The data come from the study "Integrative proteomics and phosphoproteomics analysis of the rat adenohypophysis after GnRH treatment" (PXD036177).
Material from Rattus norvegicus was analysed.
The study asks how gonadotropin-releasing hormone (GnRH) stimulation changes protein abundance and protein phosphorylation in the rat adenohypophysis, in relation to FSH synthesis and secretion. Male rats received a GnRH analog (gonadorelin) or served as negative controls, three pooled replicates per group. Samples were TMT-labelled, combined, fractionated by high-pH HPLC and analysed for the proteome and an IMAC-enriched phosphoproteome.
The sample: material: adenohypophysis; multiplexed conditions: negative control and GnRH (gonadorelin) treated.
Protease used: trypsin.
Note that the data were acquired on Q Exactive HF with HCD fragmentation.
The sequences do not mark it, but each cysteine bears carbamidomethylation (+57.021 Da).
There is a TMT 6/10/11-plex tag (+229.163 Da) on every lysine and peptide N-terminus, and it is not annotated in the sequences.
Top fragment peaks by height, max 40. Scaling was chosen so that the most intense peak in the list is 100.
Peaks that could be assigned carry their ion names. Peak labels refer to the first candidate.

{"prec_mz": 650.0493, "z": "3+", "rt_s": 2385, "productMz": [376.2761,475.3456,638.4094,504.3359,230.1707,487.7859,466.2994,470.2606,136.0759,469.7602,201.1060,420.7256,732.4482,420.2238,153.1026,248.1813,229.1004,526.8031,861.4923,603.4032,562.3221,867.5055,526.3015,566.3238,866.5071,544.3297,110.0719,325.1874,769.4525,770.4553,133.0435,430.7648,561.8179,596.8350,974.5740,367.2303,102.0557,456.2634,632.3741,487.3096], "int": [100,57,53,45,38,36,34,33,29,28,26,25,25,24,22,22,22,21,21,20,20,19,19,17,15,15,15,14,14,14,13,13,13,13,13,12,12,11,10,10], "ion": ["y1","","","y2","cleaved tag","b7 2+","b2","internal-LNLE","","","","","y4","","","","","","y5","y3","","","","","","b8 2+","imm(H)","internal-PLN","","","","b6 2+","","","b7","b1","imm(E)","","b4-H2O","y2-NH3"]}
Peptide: HVPSPLNLEEVQK
Estimated confidence: 99%
Modified residues: only the fixed ones
Elemental formula: C82[13C]8H148N20[15N]2O25
Calculated mass: 1947.1195 Da
Error: +3.4 ppm
Matched intensity: 48%
Bond coverage: 9 of 12
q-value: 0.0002
Neutral mass: 1947.126 Da
Residues whose order the peaks leave open: P3-L6
Further peaks fit a co-eluting peptide: QAHLCVLASNCDEPMYVK, 4+, precursor 649.08. Ions: 475.3456 y2; 566.3238 b3; 638.4094 y3; 769.4525 y4; 866.5071 y5